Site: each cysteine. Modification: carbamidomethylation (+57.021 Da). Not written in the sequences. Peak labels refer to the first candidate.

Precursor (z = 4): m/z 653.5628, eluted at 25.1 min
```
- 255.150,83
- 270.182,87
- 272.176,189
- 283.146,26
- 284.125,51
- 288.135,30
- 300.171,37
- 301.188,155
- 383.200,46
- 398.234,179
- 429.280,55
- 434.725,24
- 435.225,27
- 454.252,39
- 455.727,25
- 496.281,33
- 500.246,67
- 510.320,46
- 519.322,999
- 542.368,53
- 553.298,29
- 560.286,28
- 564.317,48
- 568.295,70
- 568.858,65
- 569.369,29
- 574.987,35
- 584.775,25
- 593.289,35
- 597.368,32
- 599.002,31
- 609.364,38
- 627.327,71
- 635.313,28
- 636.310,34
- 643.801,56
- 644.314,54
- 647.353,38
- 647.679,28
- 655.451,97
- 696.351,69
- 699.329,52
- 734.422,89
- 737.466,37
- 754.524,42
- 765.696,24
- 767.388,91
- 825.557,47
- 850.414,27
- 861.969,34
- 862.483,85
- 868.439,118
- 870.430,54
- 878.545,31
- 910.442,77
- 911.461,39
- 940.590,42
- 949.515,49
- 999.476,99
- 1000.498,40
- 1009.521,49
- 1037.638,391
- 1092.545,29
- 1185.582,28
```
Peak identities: y4 = 454.25, y5 = 568.30, y6 = 696.35, y7 = 767.39, y8 = 868.44, y8++ = 434.73, y9 = 999.48, y9++ = 500.25, y10++ = 593.29, y11++ = 643.80, y15++ = 870.43, b2 = 300.17, y8-H2O = 850.41, y10-NH3++ = 584.78, y12-NH3++ = 699.33, a2 = 272.18
Suggested sequence: WLEDEKAPEVQTWMTAQNAHAR
Estimated probability: 0.90
Elemental formula: C114H171N33O36S | Theoretical neutral mass: 2610.2285 Da | Backbone bonds with an ion: 10 of 21 | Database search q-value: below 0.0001 | Precursor neutral mass: 2610.222 Da | Order not shown by the fragments: W1-L2, E3-A7, P8-Q11, A19-R22
Probable co-eluting peptide: IGVPDAVLLKPGK (2+), giving b3 = 270.18, y3 = 301.19, y4 = 429.28, y5 = 542.37, b6 = 553.30, y6 = 655.45, y7 = 754.52, y8 = 825.56, y10 = 1037.64

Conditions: The sample derives from Myxococcus xanthus DK 1622. Sample conditions: strain: DK1622 background; material: cells. Digestion of the proteins employed trypsin. Instrument and fragmentation method: Orbitrap Exploris 480, HCD.